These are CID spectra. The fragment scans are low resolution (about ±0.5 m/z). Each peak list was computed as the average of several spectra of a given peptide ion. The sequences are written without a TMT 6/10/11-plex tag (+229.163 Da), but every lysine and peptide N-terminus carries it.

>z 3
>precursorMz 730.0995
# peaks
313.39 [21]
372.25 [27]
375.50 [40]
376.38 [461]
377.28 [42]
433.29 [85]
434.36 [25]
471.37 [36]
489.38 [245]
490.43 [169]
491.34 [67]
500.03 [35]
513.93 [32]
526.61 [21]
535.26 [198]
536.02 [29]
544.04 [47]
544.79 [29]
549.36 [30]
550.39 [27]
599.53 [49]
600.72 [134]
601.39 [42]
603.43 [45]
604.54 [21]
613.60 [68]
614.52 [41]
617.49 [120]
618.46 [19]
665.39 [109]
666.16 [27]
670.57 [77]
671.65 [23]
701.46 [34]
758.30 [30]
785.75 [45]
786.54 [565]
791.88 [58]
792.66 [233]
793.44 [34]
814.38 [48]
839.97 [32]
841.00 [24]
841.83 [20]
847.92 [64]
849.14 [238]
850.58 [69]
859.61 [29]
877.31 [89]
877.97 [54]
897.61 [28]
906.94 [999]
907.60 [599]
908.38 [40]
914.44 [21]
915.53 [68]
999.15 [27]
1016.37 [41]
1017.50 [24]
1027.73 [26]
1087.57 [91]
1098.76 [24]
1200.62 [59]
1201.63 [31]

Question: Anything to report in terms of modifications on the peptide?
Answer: No modification to report.

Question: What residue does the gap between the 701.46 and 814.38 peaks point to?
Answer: Here the gap is 112.92, a match for leucine or isoleucine (L/I) with its residue mass of 113.08.

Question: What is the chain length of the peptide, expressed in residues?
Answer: The peptide has 15 residues.

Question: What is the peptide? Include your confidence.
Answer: LQTELTTALEELQLK
Estimated probability: 0.99

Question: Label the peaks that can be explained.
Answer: [(376.38, "y1"), (377.28, "y1 isotope"), (489.38, "y2"), (535.26, "b8-H2O++"), (600.72, "b9++"), (617.49, "y3"), (618.46, "y3 isotope"), (665.39, "b10++"), (701.46, "b4"), (786.54, "b12++"), (814.38, "b5"), (897.61, "b6-H2O"), (906.94, "b14++"), (915.53, "b6"), (1087.57, "b8"), (1200.62, "b9"), (1201.63, "b9 isotope")]

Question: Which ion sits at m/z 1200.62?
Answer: The peak at m/z 1200.62 is the ion b9, which here means the first 9 residues (LQTELTTAL), charge 1+.

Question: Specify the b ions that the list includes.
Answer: b4, b5, b6, b8, b9, b10, b12 and b14.

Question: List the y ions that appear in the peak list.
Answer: y1, y2 and y3.